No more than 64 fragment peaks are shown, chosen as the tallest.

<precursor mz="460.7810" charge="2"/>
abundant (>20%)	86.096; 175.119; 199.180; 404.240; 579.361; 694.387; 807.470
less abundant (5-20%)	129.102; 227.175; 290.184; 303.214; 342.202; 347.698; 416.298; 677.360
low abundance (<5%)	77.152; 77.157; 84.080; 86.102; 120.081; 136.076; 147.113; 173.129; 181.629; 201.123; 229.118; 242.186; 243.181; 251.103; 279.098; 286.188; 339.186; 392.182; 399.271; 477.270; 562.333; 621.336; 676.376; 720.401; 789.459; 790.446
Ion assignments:
- Imm-K-NH3, 84.080
- Imm-L/I, 86.096
- Imm-Y, 136.076
- y1, 175.119
- a2, 199.180
- ID-CO internal, 201.123
- b2, 227.175
- ID internal, 229.118
- IK internal, 242.186
- DY-CO internal, 251.103
- DY internal, 279.098
- y2-NH3, 286.188
- y4++, 290.184
- y2, 303.214
- y5-NH3++, 339.186
- b3, 342.202
- y5++, 347.698
- IDY internal, 392.182
- y3-NH3, 399.271
- y6++, 404.240
- y3, 416.298
- y4-NH3, 562.333
- y4, 579.361
- y5-H2O, 676.376
- y5-NH3, 677.360
- y5, 694.387
- y6-H2O, 789.459
- y6-NH3, 790.446
- y6, 807.470
ID: IIDYIKR, probability 0.99
Elemental formula: C43H73N11O11; Monoisotopic mass: 919.5491 Da; Matched intensity: 94%; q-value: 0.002; Precursor neutral mass: 919.547 Da; Stretches of unproven order: none

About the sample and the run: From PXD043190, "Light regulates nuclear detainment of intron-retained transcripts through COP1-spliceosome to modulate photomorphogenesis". Sample source (organism): Arabidopsis thaliana. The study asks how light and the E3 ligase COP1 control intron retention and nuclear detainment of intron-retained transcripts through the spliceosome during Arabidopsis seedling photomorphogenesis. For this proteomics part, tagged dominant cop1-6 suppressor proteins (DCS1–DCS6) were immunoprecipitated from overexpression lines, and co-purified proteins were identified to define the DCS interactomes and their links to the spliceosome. Sample conditions: genotype: DCS3 overexpression (HA tag); treatment: immunoprecipitation bait DCS3 (HA tag). Digestion of the proteins employed trypsin. Fragment spectra were generated by HCD and measured on Orbitrap Fusion.